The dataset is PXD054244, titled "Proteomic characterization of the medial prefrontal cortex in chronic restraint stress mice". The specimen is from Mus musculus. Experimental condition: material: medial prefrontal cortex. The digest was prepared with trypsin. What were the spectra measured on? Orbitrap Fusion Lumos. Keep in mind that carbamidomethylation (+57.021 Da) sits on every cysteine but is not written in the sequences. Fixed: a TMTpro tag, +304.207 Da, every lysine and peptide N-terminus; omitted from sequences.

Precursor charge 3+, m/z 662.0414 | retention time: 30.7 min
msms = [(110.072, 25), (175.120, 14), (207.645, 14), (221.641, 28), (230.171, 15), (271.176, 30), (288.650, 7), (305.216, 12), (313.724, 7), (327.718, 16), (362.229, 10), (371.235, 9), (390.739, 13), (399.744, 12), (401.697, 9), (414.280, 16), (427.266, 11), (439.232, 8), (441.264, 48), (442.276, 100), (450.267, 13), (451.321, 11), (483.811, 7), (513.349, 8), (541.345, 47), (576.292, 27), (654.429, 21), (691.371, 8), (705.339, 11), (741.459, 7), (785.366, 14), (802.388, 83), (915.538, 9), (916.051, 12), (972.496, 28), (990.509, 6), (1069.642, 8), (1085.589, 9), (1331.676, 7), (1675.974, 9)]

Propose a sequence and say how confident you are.
HVLSGTLGIPEHTYR - 99%

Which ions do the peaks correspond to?
y1 175.120 | y3 439.232 | y4 576.292 | y4(2+) 288.650 | y5 705.339 | y6 802.388 | y6(2+) 401.697 | y8 972.496 | y9 1085.589 | b1 442.276 | b1(2+) 221.641 | b2 541.345 | b2(2+) 271.176 | b3 654.429 | b3(2+) 327.718 | b4 741.459 | b4(2+) 371.235 | b5(2+) 399.744 | b6(2+) 450.267 | b8 1069.642 | y6-NH3 785.366 | b4-H2O(2+) 362.229 | b5-H2O(2+) 390.739 | b6-H2O(2+) 441.264 | a1 414.280 | a2 513.349 | imm. H 110.072 | cleaved tag 305.216

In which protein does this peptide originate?
Thy-1 membrane glycoprotein (Thy1, P01831), residues 62 to 76.

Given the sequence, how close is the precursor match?
The expected m/z is 662.0360, making the error +8.1 ppm.

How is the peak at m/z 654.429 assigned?
What appears at m/z 654.429 is b3, namely the first 3 residues (HVL), charge 1+.

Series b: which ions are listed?
b1, b2, b3, b4, b5, b6 and b8.